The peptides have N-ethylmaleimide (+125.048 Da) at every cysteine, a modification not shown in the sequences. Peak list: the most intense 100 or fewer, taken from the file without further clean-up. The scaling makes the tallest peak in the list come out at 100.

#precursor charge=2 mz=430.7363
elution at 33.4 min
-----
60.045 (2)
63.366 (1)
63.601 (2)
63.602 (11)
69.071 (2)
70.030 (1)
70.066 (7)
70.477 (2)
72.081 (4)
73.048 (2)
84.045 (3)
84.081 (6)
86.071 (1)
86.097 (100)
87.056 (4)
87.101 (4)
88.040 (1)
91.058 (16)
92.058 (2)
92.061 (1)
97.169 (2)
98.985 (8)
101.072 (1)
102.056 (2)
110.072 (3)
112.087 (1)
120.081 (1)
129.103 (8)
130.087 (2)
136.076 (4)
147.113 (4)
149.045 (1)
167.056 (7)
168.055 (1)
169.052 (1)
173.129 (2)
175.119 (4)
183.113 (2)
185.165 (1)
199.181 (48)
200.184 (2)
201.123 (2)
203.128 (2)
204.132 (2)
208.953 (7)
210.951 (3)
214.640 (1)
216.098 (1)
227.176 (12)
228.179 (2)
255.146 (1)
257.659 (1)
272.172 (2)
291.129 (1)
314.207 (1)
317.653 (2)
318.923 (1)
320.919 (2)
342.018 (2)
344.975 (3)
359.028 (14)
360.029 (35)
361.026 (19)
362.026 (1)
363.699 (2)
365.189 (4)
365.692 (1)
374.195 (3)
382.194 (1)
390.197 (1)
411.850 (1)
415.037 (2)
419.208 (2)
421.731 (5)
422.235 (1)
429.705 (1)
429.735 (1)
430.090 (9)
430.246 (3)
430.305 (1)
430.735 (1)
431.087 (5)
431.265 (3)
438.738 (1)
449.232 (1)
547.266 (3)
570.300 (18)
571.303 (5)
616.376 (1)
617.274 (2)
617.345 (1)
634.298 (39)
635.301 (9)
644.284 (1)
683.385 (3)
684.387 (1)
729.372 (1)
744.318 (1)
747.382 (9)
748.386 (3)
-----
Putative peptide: ILSQM[Oxidation]PR (confidence 99%)
Modified residues: oxidation on M5
Chemical formula: C36H65N11O11S
Theoretical neutral mass: 859.4586 Da
Mass error: -0.6 ppm
Cleavages seen: 6 of 6
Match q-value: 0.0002
Measured neutral mass: 859.458 Da
Residues whose order the peaks leave open: none
Assigned peaks: 175.119 is y1, 272.172 is y2, 419.208 is y3, 547.266 is y4, 634.298 is y5, 317.653 is y5 2+, 747.382 is y6, 374.195 is y6 2+, 227.176 is b2, 314.207 is b3, 255.146 is y2-NH3, 570.300 is y5-CH4SO, 617.274 is y5-NH3, 683.385 is y6-CH4SO, 729.372 is y6-H2O, 365.189 is y6-H2O 2+, 199.181 is a2, 421.731 is parent-H2O 2+, 430.735 is parent 2+, 173.129 is internal LS-CO, 183.113 is internal LS-H2O, 201.123 is internal LS, 216.098 is internal SQ, 60.045 is Imm-S, 70.066 is Imm-P, 84.045 is Imm-Q-NH3, 86.097 is Imm-L/I, 101.072 is Imm-Q, 112.087 is Imm-R-NH3, 87.101 is Imm-L/I isotope, 200.184 is a2 isotope, 228.179 is b2 isotope, 365.692 is y6-H2O 2+ isotope, 422.235 is parent-H2O 2+ isotope, 571.303 is y5-CH4SO isotope, 635.301 is y5 isotope, 684.387 is y6-CH4SO isotope, 748.386 is y6 isotope

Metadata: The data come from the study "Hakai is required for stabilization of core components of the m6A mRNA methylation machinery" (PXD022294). Origin (species): Drosophila melanogaster. Conditions of this sample: strain: S2R+; material: cells; genotype: control knockdown (lacZ dsRNA). The protease used was trypsin. MS instrument: Q Exactive Plus | fragmentation: HCD.